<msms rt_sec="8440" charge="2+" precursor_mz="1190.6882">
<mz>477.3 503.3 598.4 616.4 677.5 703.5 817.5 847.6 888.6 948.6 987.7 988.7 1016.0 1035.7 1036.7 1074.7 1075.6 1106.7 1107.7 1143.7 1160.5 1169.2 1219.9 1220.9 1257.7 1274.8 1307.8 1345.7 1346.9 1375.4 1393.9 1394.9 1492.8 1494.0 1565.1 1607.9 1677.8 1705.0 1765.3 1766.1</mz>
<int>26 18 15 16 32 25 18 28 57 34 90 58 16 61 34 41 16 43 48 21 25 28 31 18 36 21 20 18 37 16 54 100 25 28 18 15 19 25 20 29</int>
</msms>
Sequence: (tmt)-ATTLSNAVSSLASTGLSLTK(tmt), probability 0.99
PTMs: a TMT 6/10/11-plex tag on the N-terminus and a TMT 6/10/11-plex tag on K20; Chemical formula: C97[13C]8H184N24[15N]2O35; Error: -0.3 ppm; Share of listed intensity explained: 68%; Protein match: Phosphatidylinositol-binding clathrin assembly protein (PICALM, Q13492); Taxon: Homo sapiens
Labelled peaks:
477.3: y2 +TK(tmt)
677.5: y4 +SL
847.6: y6 +GL
948.6: y7 +T
1035.7: y8 +S
1106.7: y9 +A
1219.9: y10 +L
1393.9: y12 +SS
1492.8: y13 +V
503.3: b3 +(tmt)-ATT
616.4: b4 +L
703.5: b5 +S
817.5: b6 +N
888.6: b7 +A
987.7: b8 +V
1074.7: b9 +S
1274.8: b11 +SL
1345.7: b12 +A
598.4: b4-H2O
1143.7: b10-H2O
1257.7: b11-NH3
988.7: b8 M+1
1036.7: y8 M+1
1075.6: b9 M+1
1220.9: y10 M+1
1494.0: y13 M+1

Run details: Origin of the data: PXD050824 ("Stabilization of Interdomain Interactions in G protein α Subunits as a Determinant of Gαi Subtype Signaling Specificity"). In terms of species, the sample is from Homo sapiens. The sample was digested using trypsin. Setup: Orbitrap Fusion, CID. Fragment tolerance: 0.5 m/z.